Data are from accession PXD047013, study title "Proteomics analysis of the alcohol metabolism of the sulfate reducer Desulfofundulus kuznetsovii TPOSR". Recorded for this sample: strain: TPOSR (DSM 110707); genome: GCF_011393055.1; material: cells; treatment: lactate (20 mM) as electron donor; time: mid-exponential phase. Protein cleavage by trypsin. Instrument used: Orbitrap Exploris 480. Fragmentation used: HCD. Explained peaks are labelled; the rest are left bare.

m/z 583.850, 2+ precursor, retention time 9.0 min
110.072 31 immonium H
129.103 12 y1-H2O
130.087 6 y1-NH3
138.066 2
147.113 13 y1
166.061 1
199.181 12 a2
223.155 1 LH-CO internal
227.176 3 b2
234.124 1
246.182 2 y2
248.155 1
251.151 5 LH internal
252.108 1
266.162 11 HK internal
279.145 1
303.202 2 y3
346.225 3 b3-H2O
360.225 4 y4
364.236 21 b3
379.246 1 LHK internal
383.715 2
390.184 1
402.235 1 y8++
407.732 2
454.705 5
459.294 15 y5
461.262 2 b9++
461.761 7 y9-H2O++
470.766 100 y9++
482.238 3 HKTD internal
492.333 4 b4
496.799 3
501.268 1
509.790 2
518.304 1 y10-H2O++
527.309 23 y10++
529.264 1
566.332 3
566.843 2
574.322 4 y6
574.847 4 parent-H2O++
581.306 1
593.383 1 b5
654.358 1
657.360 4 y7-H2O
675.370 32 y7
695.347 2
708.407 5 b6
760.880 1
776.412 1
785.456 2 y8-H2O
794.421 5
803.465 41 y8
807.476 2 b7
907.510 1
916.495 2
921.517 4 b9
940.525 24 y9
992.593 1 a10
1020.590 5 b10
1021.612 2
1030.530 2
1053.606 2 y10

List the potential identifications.
ILHKTDVGGVK (0.99)

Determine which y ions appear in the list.
y1, y2, y3, y4, y5, y6, y7, y8, y9 and y10.

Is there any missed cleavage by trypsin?
n = 1; after K4.

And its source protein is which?
CoA-binding protein (GFC01_11765, A0A6N7IS75, Desulfofundulus thermobenzoicus), residues 535 to 545; number of other genes with the same peptide: 2.

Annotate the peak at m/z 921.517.
At m/z 921.517: b9, corresponding to the first 9 residues (ILHKTDVGG), charge 1+.